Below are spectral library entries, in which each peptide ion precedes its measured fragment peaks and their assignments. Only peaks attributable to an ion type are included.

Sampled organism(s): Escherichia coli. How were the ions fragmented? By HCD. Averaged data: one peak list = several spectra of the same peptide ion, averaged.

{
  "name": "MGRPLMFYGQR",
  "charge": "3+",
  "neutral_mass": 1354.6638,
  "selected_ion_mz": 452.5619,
  "data": {"101.072": [40, "Imm-Q"], "104.053": [456, "Imm-M"], "112.087": [34, "Imm-R-NH3"], "120.081": [1000, "Imm-F"], "136.076": [538, "Imm-Y"], "158.093": [38, "y1-NH3"], "175.119": [231, "y1"], "183.149": [65, "internal-PL-CO"], "186.088": [44, "internal-GQ"], "211.144": [45, "internal-PL"], "214.131": [33, "internal-GR"], "262.136": [45, "y4(2+)"], "278.157": [29, "b5(2+)"], "286.151": [33, "y2-NH3"], "303.178": [41, "y2"], "343.172": [50, "y3-NH3"], "343.678": [27, "b6(2+)"], "345.171": [82, "b3"], "360.199": [595, "y3"], "523.263": [655, "y4"], "527.313": [147, "a5"], "555.307": [406, "b5"], "612.820": [284, "y10(2+)"], "658.355": [179, "a6"], "670.331": [419, "y5"], "686.349": [407, "b6"], "801.372": [52, "y6"], "805.422": [123, "a7"], "833.417": [148, "b7"], "1011.509": [45, "y8"]}
}
Confidence: very strong, 99%

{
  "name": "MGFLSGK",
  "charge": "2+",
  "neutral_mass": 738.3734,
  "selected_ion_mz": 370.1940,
  "data": {"84.081": [140, "Imm-K-NH3"], "86.097": [416, "Imm-L/I"], "101.108": [14, "Imm-K"], "104.053": [1000, "Imm-M"], "120.081": [398, "Imm-F"], "129.102": [249, "y1-H2O"], "130.087": [92, "y1-NH3"], "147.113": [158, "y1"], "161.074": [71, "a2"], "173.129": [23, "internal-LS-CO"], "177.102": [54, "internal-GF-CO"], "186.124": [53, "y2-H2O"], "187.108": [19, "y2-NH3"], "189.070": [129, "b2"], "201.124": [47, "internal-LS"], "204.135": [229, "y2"], "205.097": [90, "internal-GF"], "233.165": [47, "internal-FL-CO"], "240.135": [17, "internal-LSG-H2O"], "258.145": [17, "internal-LSG"], "261.160": [24, "internal-FL"], "273.157": [48, "y3-H2O"], "291.167": [483, "y3"], "318.181": [65, "internal-GFL"], "336.138": [35, "b3"], "361.681": [17, "parent-NH3(2+)"], "386.240": [28, "y4-H2O"], "404.251": [198, "y4"], "551.319": [109, "y5"], "590.331": [26, "y6-H2O"], "608.341": [509, "y6"]}
}
Confidence: very strong, 99%

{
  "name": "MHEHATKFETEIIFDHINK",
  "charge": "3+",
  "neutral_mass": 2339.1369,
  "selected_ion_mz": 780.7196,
  "data": {"223.155": [90, "internal-HI-CO"], "241.112": [120, "a2"], "244.129": [92, "y2-NH3"], "249.123": [69, "internal-FE-CO"], "251.150": [153, "internal-HI"], "261.156": [496, "y2"], "269.107": [1000, "b2"], "277.118": [92, "internal-FE"], "338.145": [82, "internal-EHA"], "374.240": [135, "y3"], "380.139": [79, "b3-H2O"], "398.149": [431, "b3"], "400.161": [130, "internal-FDH"], "507.212": [85, "a4"], "511.299": [392, "y4"], "535.208": [118, "b4"], "556.252": [125, "b9(2+)"], "606.244": [161, "b5"], "606.777": [109, "b10(2+)"], "662.295": [137, "b11-H2O(2+)"], "671.297": [267, "b11(2+)"], "689.283": [102, "b6-H2O"], "707.292": [145, "b6"], "718.836": [88, "b12-H2O(2+)"], "727.839": [202, "b12(2+)"], "755.377": [90, "y6-H2O"], "773.394": [485, "y6"], "835.388": [101, "b7"], "868.461": [98, "y7-H2O"], "886.478": [541, "y7"], "915.432": [109, "b15(2+)"], "999.563": [269, "y8"], "1111.504": [130, "b9"], "1128.606": [148, "y9"], "1229.654": [186, "y10"]}
}
Confidence: very strong, 99%

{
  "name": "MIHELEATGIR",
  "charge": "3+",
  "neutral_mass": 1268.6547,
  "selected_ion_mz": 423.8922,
  "data": {"102.055": [391, "Imm-E"], "104.053": [218, "Imm-M"], "110.071": [1000, "Imm-H"], "112.087": [38, "Imm-R-NH3"], "143.118": [147, "internal-GI-CO"], "158.092": [143, "y1-NH3"], "171.113": [42, "internal-GI"], "175.119": [438, "y1"], "217.137": [132, "a2"], "223.155": [59, "internal-IH-CO"], "239.113": [77, "internal-HE-CO"], "249.098": [84, "internal-HE-H2O"], "251.150": [144, "internal-IH"], "267.108": [207, "internal-HE"], "271.178": [43, "y2-NH3"], "288.203": [82, "y2"], "328.197": [66, "y3-NH3"], "345.224": [417, "y3"], "364.180": [56, "b3-H2O"], "382.190": [233, "b3"], "429.243": [49, "y4-NH3"], "446.272": [304, "y4"], "483.240": [49, "a4"], "499.299": [71, "y5-H2O"], "509.236": [69, "internal-HELE"], "511.233": [195, "b4"], "517.309": [221, "y5"], "624.318": [68, "b5"], "628.341": [67, "y6-H2O"], "646.352": [41, "y6"], "753.358": [38, "b6"], "888.476": [40, "y8"]}
}
Confidence: very strong, 99%

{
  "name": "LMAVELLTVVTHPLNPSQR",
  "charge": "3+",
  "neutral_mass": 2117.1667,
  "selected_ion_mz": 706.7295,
  "data": {"158.092": [72, "y1-NH3"], "171.113": [224, "internal-AV"], "175.119": [289, "y1"], "183.149": [368, "internal-PL-CO"], "187.144": [269, "internal-LT-CO"], "197.128": [230, "internal-LT-H2O"], "199.180": [128, "internal-LL-CO"], "211.144": [218, "internal-PL"], "215.139": [302, "internal-LT"], "217.137": [798, "a2"], "227.175": [71, "internal-LL"], "229.118": [170, "internal-VE"], "243.133": [173, "internal-EL"], "245.131": [658, "b2"], "300.155": [202, "internal-AVE"], "316.170": [314, "b3"], "342.202": [75, "internal-VEL"], "413.237": [119, "internal-AVEL"], "474.754": [90, "y8(2+)"], "487.262": [193, "y4"], "574.812": [100, "y10(2+)"], "601.308": [94, "y5"], "666.356": [271, "y12-NH3(2+)"], "674.870": [145, "y12(2+)"], "731.415": [168, "y13(2+)"], "787.956": [91, "y14(2+)"], "811.442": [1000, "y7"], "948.500": [323, "y8"], "1049.548": [429, "y9"], "1148.617": [343, "y10"], "1247.683": [146, "y11"], "1348.734": [201, "y12"]}
}
Confidence: very strong, 99%

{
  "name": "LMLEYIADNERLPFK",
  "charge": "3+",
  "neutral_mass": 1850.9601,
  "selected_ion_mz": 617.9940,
  "data": {"129.102": [163, "y1-H2O"], "130.086": [100, "y1-NH3"], "136.076": [347, "Imm-Y"], "147.113": [176, "y1"], "157.133": [42, "internal-IA-CO"], "185.128": [36, "internal-IA"], "215.139": [307, "internal-LE-CO"], "217.137": [1000, "a2"], "243.134": [421, "internal-LE"], "265.118": [123, "internal-EY-CO"], "277.155": [91, "y2-NH3"], "293.113": [132, "internal-EY"], "294.181": [59, "y2"], "300.156": [35, "internal-IAD"], "358.215": [43, "b3"], "374.174": [83, "internal-MLE"], "391.234": [202, "y3"], "452.256": [42, "y7(2+)"], "477.234": [34, "internal-EYIA"], "545.288": [146, "y9(2+)"], "601.830": [166, "y10(2+)"], "660.420": [81, "y5"], "683.362": [296, "y11(2+)"], "738.877": [78, "y12-H2O(2+)"], "747.883": [202, "y12(2+)"], "789.463": [53, "y6"], "804.425": [288, "y13(2+)"], "869.946": [81, "y14(2+)"], "903.505": [177, "y7"], "1018.531": [217, "y8"], "1071.559": [40, "y9-H2O"], "1072.548": [66, "y9-NH3"], "1089.568": [588, "y9"], "1202.652": [170, "y10"], "1365.717": [97, "y11"]}
}
Confidence: very strong, 99%